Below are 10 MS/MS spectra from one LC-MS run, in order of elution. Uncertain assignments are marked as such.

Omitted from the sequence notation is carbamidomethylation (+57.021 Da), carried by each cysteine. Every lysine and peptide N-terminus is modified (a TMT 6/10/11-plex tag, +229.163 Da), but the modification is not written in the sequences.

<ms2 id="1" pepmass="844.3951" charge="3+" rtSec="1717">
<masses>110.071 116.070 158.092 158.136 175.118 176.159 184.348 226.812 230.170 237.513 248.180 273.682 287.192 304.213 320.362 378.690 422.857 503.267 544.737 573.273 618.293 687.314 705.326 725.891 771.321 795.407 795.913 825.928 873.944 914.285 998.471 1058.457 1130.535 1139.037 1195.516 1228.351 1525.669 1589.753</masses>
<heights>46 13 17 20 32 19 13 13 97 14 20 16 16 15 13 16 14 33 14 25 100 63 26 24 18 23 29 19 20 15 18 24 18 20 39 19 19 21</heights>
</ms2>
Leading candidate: GSEDS(+79.97)PPKHAGNNESHSSR
Conf.: probable, 90%
Chemical formula: C94[13C]8H162N31[15N]2O40P; Mass error: +1.2 ppm; Matched intensity: 52%; Organism: Homo sapiens
Peak labels: {"110.071": "imm(H)", "158.092": "y1-NH3", "175.118": "y1", "230.170": "cleaved tag", "287.192": "b1", "503.267": "b3", "573.273": "y5", "618.293": "b4", "687.314": "b5-H3PO4", "873.944": "y14^2+", "1058.457": "y10", "1195.516": "y11"}

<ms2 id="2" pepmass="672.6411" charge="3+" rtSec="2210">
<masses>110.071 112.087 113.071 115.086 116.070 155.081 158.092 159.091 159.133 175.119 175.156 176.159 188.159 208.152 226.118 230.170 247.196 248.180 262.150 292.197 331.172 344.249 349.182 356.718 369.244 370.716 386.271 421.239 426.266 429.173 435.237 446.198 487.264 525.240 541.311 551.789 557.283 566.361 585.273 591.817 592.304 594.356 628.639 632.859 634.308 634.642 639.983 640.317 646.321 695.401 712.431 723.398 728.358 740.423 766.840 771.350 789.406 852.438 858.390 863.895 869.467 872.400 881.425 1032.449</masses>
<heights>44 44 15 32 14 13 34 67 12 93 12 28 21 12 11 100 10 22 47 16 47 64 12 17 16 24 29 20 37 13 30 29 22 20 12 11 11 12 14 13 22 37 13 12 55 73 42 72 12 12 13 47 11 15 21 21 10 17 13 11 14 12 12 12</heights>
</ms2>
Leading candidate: RGPAEESSSWRDS(+79.97)SR
Conf.: favoured, 80%
Other candidates: RGPAEESSSWRDSS(+79.97)R, outside chance, 10%
Organism: Homo sapiens
Peak labels, taking the likeliest candidate: {"112.087": "imm(R-NH3)", "155.081": "internal GP", "158.092": "y1-NH3", "159.091": "imm(W)", "175.119": "y1", "226.118": "internal GPA", "230.170": "cleaved tag", "262.150": "y2", "331.172": "y3-H3PO4", "370.716": "b5^2+", "386.271": "b1", "426.266": "b2-NH3", "435.237": "b6^2+", "446.198": "y4-H3PO4", "525.240": "y9-H3PO4^2+", "594.356": "b4-NH3", "639.983": "p-H3PO4^3+", "640.317": "p-H3PO4^3+ isotope", "712.431": "a5", "723.398": "b5-NH3", "728.358": "b11-NH3^2+", "740.423": "b5", "766.840": "y14-H3PO4^2+", "852.438": "b6-NH3", "869.467": "b6"}

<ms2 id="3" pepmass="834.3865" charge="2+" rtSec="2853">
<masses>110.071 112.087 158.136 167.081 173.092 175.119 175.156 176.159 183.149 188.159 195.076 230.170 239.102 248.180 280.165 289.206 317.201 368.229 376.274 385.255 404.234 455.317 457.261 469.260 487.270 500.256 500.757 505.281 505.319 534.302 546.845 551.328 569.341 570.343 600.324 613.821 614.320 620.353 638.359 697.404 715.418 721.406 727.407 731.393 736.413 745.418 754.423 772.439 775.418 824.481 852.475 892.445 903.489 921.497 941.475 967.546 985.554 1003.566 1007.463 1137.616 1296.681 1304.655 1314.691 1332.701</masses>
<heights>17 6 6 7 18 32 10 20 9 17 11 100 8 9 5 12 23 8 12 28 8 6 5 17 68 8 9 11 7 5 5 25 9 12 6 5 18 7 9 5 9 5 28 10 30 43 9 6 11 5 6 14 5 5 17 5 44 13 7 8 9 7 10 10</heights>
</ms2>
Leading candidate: SST(+79.97)PLHSPS(+79.97)PIR
Conf.: uncertain, 50%
Other candidates: SSTPLHS(+79.97)PS(+79.97)PIR, outside chance, 30%; SST(+79.97)PLHS(+79.97)PSPIR, outside chance, 5%
Organism: Homo sapiens
Peak labels, taking the likeliest candidate: {"110.071": "imm(H)", "112.087": "imm(R-NH3)", "175.119": "y1", "230.170": "cleaved tag", "289.206": "a1", "317.201": "b1", "368.229": "y3-NH3", "385.255": "y3", "404.234": "b2", "487.270": "b3-H3PO4", "551.328": "y5-H3PO4", "638.359": "y6-H3PO4", "697.404": "b5-H3PO4", "775.418": "y7-H3PO4", "921.497": "b7-H3PO4", "985.554": "y9-H3PO4"}

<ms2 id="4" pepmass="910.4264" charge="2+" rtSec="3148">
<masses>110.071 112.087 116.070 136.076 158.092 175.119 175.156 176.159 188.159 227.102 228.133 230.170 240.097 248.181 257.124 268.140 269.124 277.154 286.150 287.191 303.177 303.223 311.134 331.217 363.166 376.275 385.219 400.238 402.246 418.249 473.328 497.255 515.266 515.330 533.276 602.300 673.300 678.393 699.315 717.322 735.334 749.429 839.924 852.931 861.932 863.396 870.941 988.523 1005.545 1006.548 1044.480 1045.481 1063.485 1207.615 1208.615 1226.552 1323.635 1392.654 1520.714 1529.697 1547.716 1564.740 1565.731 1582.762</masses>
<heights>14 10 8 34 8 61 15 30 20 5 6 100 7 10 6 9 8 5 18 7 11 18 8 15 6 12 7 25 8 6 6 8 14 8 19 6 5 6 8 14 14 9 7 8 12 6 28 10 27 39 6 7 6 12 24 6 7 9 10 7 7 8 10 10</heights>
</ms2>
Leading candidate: TSDS(+79.97)DQQAYLVQR
Conf.: probable, 95%
Chemical formula: C70[13C]4H120N20[15N]O30P; Mass error: +1.7 ppm; Matched intensity: 51%; Organism: Homo sapiens
Peak labels: {"112.087": "imm(R-NH3)", "136.076": "imm(Y)", "158.092": "y1-NH3", "175.119": "y1", "230.170": "cleaved tag", "286.150": "y2-NH3", "303.177": "y2", "303.223": "a1", "331.217": "b1", "363.166": "internal QAY", "385.219": "y3-NH3", "400.238": "b2-H2O", "402.246": "y3", "418.249": "b2", "515.266": "b3-H2O", "515.330": "y4", "533.276": "b3", "602.300": "b4-H3PO4", "678.393": "y5", "717.322": "b5-H3PO4", "749.429": "y6", "988.523": "y8-NH3", "1005.545": "y8", "1044.480": "b8-H3PO4"}

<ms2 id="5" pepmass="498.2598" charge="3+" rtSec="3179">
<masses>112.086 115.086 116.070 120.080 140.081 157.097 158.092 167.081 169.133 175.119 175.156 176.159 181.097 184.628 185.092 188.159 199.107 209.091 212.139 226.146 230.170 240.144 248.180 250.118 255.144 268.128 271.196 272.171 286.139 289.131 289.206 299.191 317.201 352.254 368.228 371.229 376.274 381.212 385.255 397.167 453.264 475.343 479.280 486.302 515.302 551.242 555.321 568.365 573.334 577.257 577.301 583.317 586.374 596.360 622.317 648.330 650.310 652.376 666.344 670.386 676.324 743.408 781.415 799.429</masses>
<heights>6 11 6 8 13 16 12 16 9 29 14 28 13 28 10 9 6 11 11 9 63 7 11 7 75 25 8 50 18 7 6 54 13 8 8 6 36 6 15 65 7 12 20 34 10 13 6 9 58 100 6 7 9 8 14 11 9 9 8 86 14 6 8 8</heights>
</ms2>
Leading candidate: S(+79.97)PTVEPSTLPR
Conf.: secure, 99%
Chemical formula: C59[13C]4H107N15[15N]O23P; Mass error: +2.6 ppm; Matched intensity: 62%; Organism: Homo sapiens
Peak labels: {"112.086": "imm(R-NH3)", "157.097": "internal PS-CO", "158.092": "y1-NH3", "167.081": "internal PS-H2O", "175.119": "y1", "181.097": "internal PT-H2O", "185.092": "internal PS", "199.107": "internal PT", "230.170": "cleaved tag", "255.144": "y2-NH3", "268.128": "internal PST-H2O", "272.171": "y2", "286.139": "internal PST", "368.228": "y3-NH3", "385.255": "y3", "397.167": "b1", "486.302": "y4", "555.321": "y5-H2O", "573.334": "y5", "577.257": "b3-H2O", "596.360": "b4-H3PO4", "652.376": "y6-H2O", "670.386": "y6", "676.324": "b4-H2O", "781.415": "y7-H2O", "799.429": "y7"}

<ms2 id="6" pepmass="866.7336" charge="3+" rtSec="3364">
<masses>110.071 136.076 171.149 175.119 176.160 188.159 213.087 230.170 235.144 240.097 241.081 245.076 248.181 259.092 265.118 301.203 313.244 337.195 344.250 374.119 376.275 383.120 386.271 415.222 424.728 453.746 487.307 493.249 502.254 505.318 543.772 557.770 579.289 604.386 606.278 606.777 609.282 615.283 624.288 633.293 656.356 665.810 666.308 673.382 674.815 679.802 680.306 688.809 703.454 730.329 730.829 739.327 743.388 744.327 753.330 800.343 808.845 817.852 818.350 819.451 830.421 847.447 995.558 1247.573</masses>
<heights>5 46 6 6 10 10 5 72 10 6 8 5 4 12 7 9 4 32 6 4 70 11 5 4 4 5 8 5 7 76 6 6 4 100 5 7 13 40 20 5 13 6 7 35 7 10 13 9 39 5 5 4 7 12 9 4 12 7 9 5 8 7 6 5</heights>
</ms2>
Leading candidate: RTADSSSS(+79.97)EDEEEYVVEK
Conf.: uncertain, 50%
Other candidates: RTADSSS(+79.97)SEDEEEYVVEK, outside chance, 35%; RTADSS(+79.97)SSEDEEEYVVEK, outside chance, 10%
Organism: Homo sapiens
Peak labels, taking the likeliest candidate: {"136.076": "imm(Y)", "230.170": "cleaved tag", "241.081": "internal EE-H2O", "245.076": "internal ED", "259.092": "internal EE", "337.195": "b4^2+", "374.119": "internal EDE", "376.275": "y1", "386.271": "b1", "415.222": "b6-H2O^2+", "487.307": "y2-H2O", "502.254": "b8-H3PO4^2+", "505.318": "y2", "604.386": "y3", "624.288": "b10-H3PO4^2+", "656.356": "b4-NH3", "673.382": "b4", "688.809": "b11-H3PO4^2+", "703.454": "y4", "743.388": "b5-NH3", "753.330": "b12-H3PO4^2+", "817.852": "b13-H3PO4^2+", "818.350": "b13-H3PO4^2+ isotope", "819.451": "a6", "830.421": "b6-NH3", "847.447": "b6", "995.558": "y6", "1247.573": "b10-H3PO4"}

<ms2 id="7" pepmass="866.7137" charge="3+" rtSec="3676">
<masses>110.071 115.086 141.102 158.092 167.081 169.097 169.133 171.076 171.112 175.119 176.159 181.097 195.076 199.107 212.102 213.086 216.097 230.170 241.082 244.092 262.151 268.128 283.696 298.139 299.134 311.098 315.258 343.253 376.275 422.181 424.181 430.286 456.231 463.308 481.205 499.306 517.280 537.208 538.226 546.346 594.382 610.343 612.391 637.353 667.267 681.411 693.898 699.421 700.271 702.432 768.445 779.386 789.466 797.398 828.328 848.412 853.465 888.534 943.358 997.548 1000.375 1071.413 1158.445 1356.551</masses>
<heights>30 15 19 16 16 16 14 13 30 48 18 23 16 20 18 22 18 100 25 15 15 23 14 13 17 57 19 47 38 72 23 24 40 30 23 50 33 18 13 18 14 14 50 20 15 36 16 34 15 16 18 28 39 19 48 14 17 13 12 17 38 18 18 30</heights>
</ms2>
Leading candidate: LSS(+79.97)LSSQTEPTSAGDQYDCSR
Conf.: probable, 90%
Other candidates: LSSLS(+79.97)SQTEPTSAGDQYDCSR, outside chance, 5%
Chemical formula: C99[13C]4H166N28[15N]O45PS; Mass error: +1.4 ppm; Matched intensity: 46%; Organism: Homo sapiens
Peak labels, taking the likeliest candidate: {"158.092": "y1-NH3", "175.119": "y1", "216.097": "internal SAG", "230.170": "cleaved tag", "244.092": "internal AGD", "262.151": "y2", "315.258": "a1", "343.253": "b1", "422.181": "y3", "430.286": "b2", "499.306": "b3-H3PO4", "537.208": "y4", "612.391": "b4-H3PO4", "699.421": "b5-H3PO4", "700.271": "y5", "779.386": "b5-H2O", "797.398": "b5", "828.328": "y6", "943.358": "y7", "1000.375": "y8", "1071.413": "y9", "1158.445": "y10", "1356.551": "y12"}

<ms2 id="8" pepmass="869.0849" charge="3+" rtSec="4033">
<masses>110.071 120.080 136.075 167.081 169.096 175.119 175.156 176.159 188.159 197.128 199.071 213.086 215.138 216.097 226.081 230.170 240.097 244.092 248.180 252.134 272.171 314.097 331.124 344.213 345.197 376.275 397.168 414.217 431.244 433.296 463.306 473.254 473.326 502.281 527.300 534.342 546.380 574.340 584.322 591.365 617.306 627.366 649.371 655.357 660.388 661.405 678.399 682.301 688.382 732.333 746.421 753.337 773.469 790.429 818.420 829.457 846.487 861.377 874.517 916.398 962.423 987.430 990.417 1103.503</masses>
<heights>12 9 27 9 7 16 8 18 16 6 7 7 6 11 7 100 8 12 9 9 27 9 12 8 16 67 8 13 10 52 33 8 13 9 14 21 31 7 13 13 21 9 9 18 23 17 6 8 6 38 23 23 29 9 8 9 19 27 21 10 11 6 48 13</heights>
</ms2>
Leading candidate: NSADDEELTNDSLTLS(+79.97)QSK
Conf.: probable, 90%
Other candidates: NSADDEELTNDSLT(+79.97)LSQSK, outside chance, 10%
Chemical formula: C98[13C]8H176N25[15N]2O46P; Mass error: +4.6 ppm; Matched intensity: 46%; Organism: Homo sapiens
Peak labels, taking the likeliest candidate: {"230.170": "cleaved tag", "331.124": "internal TND", "344.213": "b1", "376.275": "y1", "414.217": "b2-NH3", "431.244": "b2", "463.306": "y2", "502.281": "b3", "574.340": "y3-NH3", "591.365": "y3", "617.306": "b4", "660.388": "y4-H3PO4", "732.333": "b5", "773.469": "y5-H3PO4", "861.377": "b6", "874.517": "y6-H3PO4", "962.423": "a7", "990.417": "b7", "1103.503": "b8"}

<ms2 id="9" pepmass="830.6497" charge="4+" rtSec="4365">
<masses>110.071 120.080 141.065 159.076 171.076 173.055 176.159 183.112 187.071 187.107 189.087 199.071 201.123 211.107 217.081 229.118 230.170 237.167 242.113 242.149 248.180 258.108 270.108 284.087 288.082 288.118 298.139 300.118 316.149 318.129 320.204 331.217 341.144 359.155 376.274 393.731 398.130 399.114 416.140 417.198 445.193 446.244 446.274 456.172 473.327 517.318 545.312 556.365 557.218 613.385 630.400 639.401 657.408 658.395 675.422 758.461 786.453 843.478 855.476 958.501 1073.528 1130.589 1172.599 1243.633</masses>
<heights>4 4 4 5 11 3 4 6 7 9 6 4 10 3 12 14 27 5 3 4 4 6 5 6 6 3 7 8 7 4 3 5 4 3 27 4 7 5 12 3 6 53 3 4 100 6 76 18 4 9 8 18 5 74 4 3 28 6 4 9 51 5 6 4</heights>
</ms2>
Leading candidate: TDVIQGDDVADATSEVEVSSTSETT(+79.97)PK
Conf.: favoured, 75%
Peak labels: {"159.076": "internal AD-CO", "171.076": "internal TS-H2O", "173.055": "internal GD", "187.071": "internal AD", "187.107": "internal VS", "189.087": "internal TS", "199.071": "internal SE-H2O", "201.123": "internal EV-CO", "211.107": "internal EV-H2O", "217.081": "internal SE", "229.118": "internal EV", "230.170": "cleaved tag", "237.167": "y2^2+", "242.149": "internal IQ", "258.108": "internal ADA", "270.108": "internal DAT-H2O", "288.082": "internal GDD", "288.118": "internal DAT", "298.139": "internal SEV-H2O", "300.118": "internal TSE-H2O", "316.149": "internal SEV", "318.129": "internal TSE", "331.217": "b1", "359.155": "internal ADAT", "376.274": "y1", "393.731": "y5-H3PO4^2+", "416.140": "internal QGDD", "417.198": "internal TSEV", "445.193": "internal SEVE", "446.244": "b2", "473.327": "y2", "517.318": "a3", "545.312": "b3", "556.365": "y3-H3PO4", "630.400": "a4", "657.408": "y4-H3PO4", "658.395": "b4", "758.461": "a5", "786.453": "b5", "843.478": "b6", "958.501": "b7", "1073.528": "b8", "1172.599": "b9", "1243.633": "b10"}

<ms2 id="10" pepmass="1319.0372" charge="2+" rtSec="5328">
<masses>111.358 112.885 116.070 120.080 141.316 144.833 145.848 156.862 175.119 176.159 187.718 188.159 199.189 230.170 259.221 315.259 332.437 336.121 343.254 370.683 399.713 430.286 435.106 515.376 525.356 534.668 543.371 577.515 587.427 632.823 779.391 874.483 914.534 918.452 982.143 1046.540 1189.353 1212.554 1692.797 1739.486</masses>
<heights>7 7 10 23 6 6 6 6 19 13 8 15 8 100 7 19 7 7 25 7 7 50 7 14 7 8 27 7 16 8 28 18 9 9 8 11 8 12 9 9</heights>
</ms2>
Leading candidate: LSLFS(+79.97)DGDSSES(+79.97)EDTLSSSER
Conf.: outside chance, 30%
Other candidates: LSLFS(+79.97)DGDS(+79.97)SESEDTLSSSER, outside chance, 30%; LSLFS(+79.97)DGDSS(+79.97)ESEDTLSSSER, outside chance, 25%
Organism: Homo sapiens
Peak labels, taking the likeliest candidate: {"120.080": "imm(F)", "175.119": "y1", "230.170": "cleaved tag", "315.259": "a1", "343.254": "b1", "430.286": "b2", "515.376": "a3", "525.356": "b3-H2O", "543.371": "b3", "779.391": "y7", "874.483": "b6-H3PO4", "1046.540": "b8-H3PO4"}

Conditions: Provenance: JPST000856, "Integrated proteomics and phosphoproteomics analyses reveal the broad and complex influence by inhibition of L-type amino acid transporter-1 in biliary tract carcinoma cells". organism=Homo sapiens. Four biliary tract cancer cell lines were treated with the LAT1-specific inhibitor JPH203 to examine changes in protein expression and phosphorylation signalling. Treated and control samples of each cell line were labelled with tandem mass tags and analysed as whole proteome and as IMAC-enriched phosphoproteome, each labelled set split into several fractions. Conditions of this sample: strain: KKU-100; material: biliary tract cancer cells; extract: IMAC phosphopeptide enrichment. Protease: trypsin. The peptides were measured on Q Exactive.